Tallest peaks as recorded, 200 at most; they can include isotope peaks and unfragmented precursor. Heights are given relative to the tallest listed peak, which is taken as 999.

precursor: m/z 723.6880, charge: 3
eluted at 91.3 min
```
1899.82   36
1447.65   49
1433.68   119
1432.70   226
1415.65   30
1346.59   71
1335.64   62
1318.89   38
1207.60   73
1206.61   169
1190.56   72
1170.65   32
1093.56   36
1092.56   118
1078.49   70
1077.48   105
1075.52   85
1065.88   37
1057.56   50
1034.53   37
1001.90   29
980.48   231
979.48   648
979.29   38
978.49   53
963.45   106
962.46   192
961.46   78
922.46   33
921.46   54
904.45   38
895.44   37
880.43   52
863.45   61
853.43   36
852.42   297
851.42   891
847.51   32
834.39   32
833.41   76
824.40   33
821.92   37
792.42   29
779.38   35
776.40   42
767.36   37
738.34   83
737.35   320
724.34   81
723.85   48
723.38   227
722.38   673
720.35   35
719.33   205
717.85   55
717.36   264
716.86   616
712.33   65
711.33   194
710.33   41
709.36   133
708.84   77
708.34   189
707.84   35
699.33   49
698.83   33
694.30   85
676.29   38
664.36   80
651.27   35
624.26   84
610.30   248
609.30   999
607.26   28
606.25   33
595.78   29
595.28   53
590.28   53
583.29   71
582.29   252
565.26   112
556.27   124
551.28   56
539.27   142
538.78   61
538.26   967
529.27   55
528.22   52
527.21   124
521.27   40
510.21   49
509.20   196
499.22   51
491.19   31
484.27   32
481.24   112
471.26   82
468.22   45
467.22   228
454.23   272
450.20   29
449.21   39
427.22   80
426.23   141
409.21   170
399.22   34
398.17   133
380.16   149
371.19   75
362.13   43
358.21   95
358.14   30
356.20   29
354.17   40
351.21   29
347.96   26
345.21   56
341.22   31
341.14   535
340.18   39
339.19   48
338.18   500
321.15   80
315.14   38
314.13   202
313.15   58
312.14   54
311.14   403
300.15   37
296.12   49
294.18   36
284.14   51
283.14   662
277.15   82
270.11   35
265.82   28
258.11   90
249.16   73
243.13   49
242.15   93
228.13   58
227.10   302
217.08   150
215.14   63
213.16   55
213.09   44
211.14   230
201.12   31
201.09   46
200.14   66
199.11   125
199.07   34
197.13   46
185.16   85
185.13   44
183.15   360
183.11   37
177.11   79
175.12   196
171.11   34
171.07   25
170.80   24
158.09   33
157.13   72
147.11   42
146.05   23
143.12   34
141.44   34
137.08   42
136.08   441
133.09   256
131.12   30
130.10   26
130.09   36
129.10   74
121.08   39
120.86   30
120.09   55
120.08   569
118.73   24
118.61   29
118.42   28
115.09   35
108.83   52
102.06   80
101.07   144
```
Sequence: FYSEPIPENLQELAAEYR
Certainty: very high, 99%
PTMs: none
Mass error: -0.2 ppm
Backbone bonds with an ion: 16 of 17
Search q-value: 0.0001
Measured neutral mass: 2168.042 Da
Order not shown by the fragments: F1-Y2
Ions assigned: y5 at 609.30, y4 at 538.26, y7 at 851.42, a2 at 283.14, y8 at 979.48, y12²⁺ at 716.86, Imm-F at 120.08, int. PEN at 341.14, y2 at 338.18, Imm-Y at 136.08, b2 at 311.14, int. PI-CO at 183.15, b6 at 737.35, int. EP at 227.10, y7+i at 852.42, int. IPEN at 454.23, y12²⁺+i at 717.36, int. PENLQ at 582.29, y5+i at 610.30, y8+i at 980.48, int. PI at 211.14, y3 at 467.22, y12 at 1432.70, b6-H2O at 719.33, int. SEP at 314.13, b4-H2O at 509.20, y1 at 175.12, int. PENLQE at 711.33, y8-NH3 at 962.46, y12-NH3²⁺ at 708.34, y10 at 1206.61, int. SE at 217.08, b3-H2O at 380.16, Imm-Q at 101.07, y4+i at 539.27, b3 at 398.17, int. EP-CO at 199.11, b4 at 527.21, y9 at 1092.56, y8-H2O²⁺ at 481.24, y8-NH3+i at 963.45, b9 at 1077.48, int. LQ at 242.15, int. QE at 258.11, b5 at 624.26, int. PIPENL at 664.36, int. SEPI at 427.22, y2-NH3 at 321.15, Imm-E at 102.06, y8-H2O at 961.46, y12-NH3²⁺+i at 708.84, y7-H2O at 833.41, int. LQE at 371.19, int. LA-CO at 157.13, b10 at 1190.56, int. PENLQ+i at 583.29, b9+i at 1078.49, int. NL-CO at 200.14, int. PENLQE+i at 712.33, int. EL-CO at 215.14, y11 at 1335.64, int. NL at 228.13, b2+i at 312.14, b4+i at 528.22, a2+i at 284.14, a4 at 499.22, b12 at 1447.65, int. SEP-H2O at 296.12, int. EL at 243.13, b4-H2O+i at 510.21, y2+i at 339.19, int. AE at 201.09, y3+i at 468.22, int. LA at 185.13, Imm-Y+i at 137.08, Imm-F+i at 121.08, int. EPI at 340.18, y3-H2O at 449.21, int. SEP+i at 315.14, y14²⁺ at 821.92, y9+i at 1093.56, y12-H2O²⁺ at 707.84, int. SE-H2O at 199.07, y1-NH3 at 158.09, b5-H2O at 606.25, int. LQEL at 484.27, b7 at 834.39, y3-NH3 at 450.20

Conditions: Species sampled: Marchantia polymorpha. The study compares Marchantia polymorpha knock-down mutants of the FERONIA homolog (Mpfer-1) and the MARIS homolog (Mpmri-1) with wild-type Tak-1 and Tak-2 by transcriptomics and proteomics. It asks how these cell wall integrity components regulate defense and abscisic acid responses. Experimental condition: run type: fraction series; material: thallus with rhizoids; pooled conditions: Tak-1, Tak-2, Mpfer-1, Mpmri-1; extract: strong cation exchange fractionation; fraction: SCX fraction 6. Peptides were generated by digestion with trypsin. Acquisition details: instrument Q Exactive Plus, fragmentation HCD.